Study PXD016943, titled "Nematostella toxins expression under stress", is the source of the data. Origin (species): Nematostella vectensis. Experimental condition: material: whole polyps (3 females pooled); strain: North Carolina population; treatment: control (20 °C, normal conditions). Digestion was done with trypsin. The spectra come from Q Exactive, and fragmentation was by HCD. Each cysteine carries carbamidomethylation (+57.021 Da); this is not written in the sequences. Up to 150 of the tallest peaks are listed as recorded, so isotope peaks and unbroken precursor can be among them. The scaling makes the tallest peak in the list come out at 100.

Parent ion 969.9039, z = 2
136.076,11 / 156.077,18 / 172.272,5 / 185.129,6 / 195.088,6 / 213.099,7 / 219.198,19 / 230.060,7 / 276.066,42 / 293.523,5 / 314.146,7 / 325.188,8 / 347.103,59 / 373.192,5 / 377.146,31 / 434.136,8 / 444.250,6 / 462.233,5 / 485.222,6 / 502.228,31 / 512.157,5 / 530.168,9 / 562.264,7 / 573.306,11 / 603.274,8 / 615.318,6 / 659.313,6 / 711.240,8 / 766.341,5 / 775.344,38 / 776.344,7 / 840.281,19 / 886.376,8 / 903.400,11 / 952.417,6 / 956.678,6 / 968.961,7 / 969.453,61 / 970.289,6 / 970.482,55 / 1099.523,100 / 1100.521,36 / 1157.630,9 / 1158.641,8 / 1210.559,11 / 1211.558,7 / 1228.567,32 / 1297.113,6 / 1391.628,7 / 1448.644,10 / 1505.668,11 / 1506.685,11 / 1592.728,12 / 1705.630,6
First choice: CDASGGYEPVQCLSTTGH
Match probability: 99%
Also possible: -
PTMs: only the fixed ones
Formula: C78H119N23O31S2
Explained intensity: 62%
Cleavages seen: 14 of 17
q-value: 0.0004
Protein: Thyroglobulin type-1 domain-containing protein (NEMVEDRAFT_v1g107313, A7S7C3)
Location: 78-95
Species: Nematostella vectensis
Precursor neutral mass: 1937.793 Da
Cleavage: one end was not made by the enzyme
Order taken from the database: C1-D2, P9-V10, S14-T15
Peak assignments:
136.076  Y immonium
156.077  y1
195.088  y2-H2O
213.099  y2
276.066  b2
314.146  y3
325.188  internal PVQ
347.103  b3
434.136  b4
485.222  internal PVQC
502.228  y5
530.168  b6-H2O
615.318  y6
711.240  b7
775.344  y7
776.344  y7+i
840.281  b8
886.376  y8-NH3
903.400  y8
1099.523  y10
1100.521  y10+i
1210.559  y11-H2O
1211.558  y11-H2O+i
1228.567  y11
1391.628  y12
1448.644  y13
1505.668  y14